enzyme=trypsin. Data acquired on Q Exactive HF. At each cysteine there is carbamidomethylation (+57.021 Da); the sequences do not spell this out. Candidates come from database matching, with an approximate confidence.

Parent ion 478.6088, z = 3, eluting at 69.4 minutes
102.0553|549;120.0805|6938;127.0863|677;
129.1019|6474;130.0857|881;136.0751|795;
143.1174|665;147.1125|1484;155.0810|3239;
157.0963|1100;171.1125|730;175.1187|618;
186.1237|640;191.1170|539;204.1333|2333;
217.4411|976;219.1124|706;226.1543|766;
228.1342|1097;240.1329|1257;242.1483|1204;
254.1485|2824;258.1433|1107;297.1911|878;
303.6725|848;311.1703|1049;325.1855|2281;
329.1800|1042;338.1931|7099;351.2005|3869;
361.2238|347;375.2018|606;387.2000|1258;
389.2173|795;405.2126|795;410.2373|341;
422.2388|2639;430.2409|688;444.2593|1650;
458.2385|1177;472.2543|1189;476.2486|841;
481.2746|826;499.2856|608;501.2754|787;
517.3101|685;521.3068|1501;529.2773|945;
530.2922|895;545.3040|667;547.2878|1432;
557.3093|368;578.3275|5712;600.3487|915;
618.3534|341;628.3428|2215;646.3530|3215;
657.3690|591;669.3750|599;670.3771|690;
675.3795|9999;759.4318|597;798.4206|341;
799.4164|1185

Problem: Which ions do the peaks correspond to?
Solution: a_1 102.0553, imm. F 120.0805, int. PG-CO 127.0863, y_1-H2O 129.1019, y_1-NH3 130.0857, int. AV-CO 143.1174, y_1 147.1125, int. PG 155.0810, int. GV 157.0963, int. AV 171.1125, y_2-H2O 186.1237, int. AF-CO 191.1170, y_2 204.1333, int. AF 219.1124, int. GVA 228.1342, b_2-H2O 240.1329, int. AVA 242.1483, int. PGV 254.1485, b_2 258.1433, b_3-H2O 311.1703, int. PGVA 325.1855, b_3 329.1800, y_7++ 338.1931, y_3 351.2005, int. GVAF 375.2018, int. AVAF 389.2173, y_4-NH3 405.2126, b_4-H2O 410.2373, y_4 422.2388, int. PGVAF 472.2543, b_5-H2O 481.2746, b_5 499.2856, y_5 521.3068, int. PGVAFG 529.2773, y_6 578.3275, b_6-H2O 628.3428, b_6 646.3530, y_7 675.3795, b_7 759.4318

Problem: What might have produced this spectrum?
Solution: EKAVAFIPGVAFGK
Confidence: high

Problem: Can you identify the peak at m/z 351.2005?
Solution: m/z: 351.2005 | Ion: y_3 | Description: the last 3 residues (FGK), charge 1+